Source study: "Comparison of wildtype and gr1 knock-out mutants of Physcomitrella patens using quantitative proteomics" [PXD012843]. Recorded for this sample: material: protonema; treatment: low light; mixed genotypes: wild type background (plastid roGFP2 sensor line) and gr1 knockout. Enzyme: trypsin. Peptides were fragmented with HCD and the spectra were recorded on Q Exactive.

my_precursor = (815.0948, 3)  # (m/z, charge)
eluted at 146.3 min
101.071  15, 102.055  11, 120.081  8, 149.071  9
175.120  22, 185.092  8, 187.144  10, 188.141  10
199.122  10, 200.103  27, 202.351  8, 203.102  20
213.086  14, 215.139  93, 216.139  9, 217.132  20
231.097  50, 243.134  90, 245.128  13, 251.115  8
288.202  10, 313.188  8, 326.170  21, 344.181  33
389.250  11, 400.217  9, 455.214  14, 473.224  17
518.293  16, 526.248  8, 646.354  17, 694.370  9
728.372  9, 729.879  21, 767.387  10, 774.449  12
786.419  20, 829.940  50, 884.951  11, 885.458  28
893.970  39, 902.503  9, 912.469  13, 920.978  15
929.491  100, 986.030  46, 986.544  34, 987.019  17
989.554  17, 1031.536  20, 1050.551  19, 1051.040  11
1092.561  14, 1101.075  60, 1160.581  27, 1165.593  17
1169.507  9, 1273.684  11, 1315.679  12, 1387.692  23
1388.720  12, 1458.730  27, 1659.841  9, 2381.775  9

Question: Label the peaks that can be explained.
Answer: 175.120 -> y(1) | 288.202 -> y(2) | 389.250 -> y(3) | 518.293 -> y(4) | 646.354 -> y(5) | 774.449 -> y(6) | 902.503 -> y(7) | 1031.536 -> y(8) | 1160.581 -> y(9) | 1273.684 -> y(10) | 694.370 -> y(11)²⁺ | 1458.730 -> y(12) | 729.879 -> y(12)²⁺ | 786.419 -> y(13)²⁺ | 829.940 -> y(14)²⁺ | 893.970 -> y(15)²⁺ | 929.491 -> y(16)²⁺ | 986.030 -> y(17)²⁺ | 1050.551 -> y(18)²⁺ | 1101.075 -> y(19)²⁺ | 1165.593 -> y(20)²⁺ | 243.134 -> b(2) | 344.181 -> b(3) | 473.224 -> b(4) | 884.951 -> y(15)-H2O²⁺ | 885.458 -> y(15)-NH3²⁺ | 920.978 -> y(16)-NH3²⁺ | 1092.561 -> y(19)-NH3²⁺ | 326.170 -> b(3)-H2O | 455.214 -> b(4)-H2O | 767.387 -> b(7)-H2O | 215.139 -> a(2) | 200.103 -> int AQ | 203.102 -> int ET-CO | 213.086 -> int ET-H2O | 231.097 -> int ET | 313.188 -> int LAQ | 400.217 -> int LAQS | 101.071 -> imm. Q | 102.055 -> imm. E

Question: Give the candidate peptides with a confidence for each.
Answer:
1. IETELAQSLANLEEQKQETLR (confidence 0.99)

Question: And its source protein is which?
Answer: ATP synthase subunit b', chloroplastic (LOC112283476, A0A2K1KGT6), residues 278 to 298.

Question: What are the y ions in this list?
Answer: y1, y2, y3, y4, y5, y6, y7, y8, y9, y10, y11, y12, y13, y14, y15, y16, y17, y18, y19 and y20.

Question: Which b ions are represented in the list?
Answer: b2, b3 and b4.